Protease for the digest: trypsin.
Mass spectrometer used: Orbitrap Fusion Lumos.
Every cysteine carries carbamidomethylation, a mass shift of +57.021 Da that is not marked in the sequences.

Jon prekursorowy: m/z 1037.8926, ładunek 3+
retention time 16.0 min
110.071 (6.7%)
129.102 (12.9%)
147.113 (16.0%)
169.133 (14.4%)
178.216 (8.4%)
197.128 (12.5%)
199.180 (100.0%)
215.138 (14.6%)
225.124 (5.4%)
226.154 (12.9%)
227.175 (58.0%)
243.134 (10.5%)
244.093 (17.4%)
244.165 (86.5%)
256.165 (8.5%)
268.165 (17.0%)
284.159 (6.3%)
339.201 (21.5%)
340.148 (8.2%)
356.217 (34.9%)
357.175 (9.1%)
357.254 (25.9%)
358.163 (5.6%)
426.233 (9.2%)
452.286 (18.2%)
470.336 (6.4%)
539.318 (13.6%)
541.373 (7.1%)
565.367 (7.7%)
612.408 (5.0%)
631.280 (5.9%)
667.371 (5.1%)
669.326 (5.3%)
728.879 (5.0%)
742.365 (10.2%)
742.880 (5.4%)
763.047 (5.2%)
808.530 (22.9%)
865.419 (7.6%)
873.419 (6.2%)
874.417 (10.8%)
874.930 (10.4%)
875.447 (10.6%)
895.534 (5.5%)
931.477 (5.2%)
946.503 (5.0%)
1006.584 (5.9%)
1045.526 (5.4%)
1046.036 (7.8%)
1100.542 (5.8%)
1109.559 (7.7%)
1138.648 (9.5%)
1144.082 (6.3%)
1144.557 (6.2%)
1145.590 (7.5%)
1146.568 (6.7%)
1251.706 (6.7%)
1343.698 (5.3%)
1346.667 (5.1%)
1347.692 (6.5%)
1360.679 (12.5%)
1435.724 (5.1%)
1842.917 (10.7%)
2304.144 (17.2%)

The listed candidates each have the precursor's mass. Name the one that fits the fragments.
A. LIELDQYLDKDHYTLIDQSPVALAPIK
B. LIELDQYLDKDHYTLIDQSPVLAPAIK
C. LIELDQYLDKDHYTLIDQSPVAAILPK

C, LIELDQYLDKDHYTLIDQSPVAAILPK. Matched b and y fragment ions: 13 for A, 11 for B and 15 for C.

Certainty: 99%
Fragment ions:
110.071  imm(H)
129.102  y1-H2O
147.113  y1
169.133  internal PV-CO
197.128  internal PV
199.180  a2
215.138  internal TL
225.124  internal IE-H2O
226.154  y2-H2O
227.175  b2
243.134  internal IE
244.093  internal DQ
244.165  y2
256.165  internal AAI
268.165  internal PVA
284.159  internal SPV
339.201  internal PVAA
340.148  internal ELD-H2O
356.217  b3
357.175  internal LDQ
357.254  y3
358.163  internal ELD
452.286  internal PVAAI
470.336  y4
541.373  y5
565.367  internal PVAAIL
612.408  y6
742.365  b12^2+
808.530  y8
865.419  b14-H2O^2+
874.417  b14^2+
875.447  b7
1006.584  y10-NH3
1100.542  b18-NH3^2+
1138.648  y11
1346.667  b11
1842.917  b15-H2O
2304.144  b19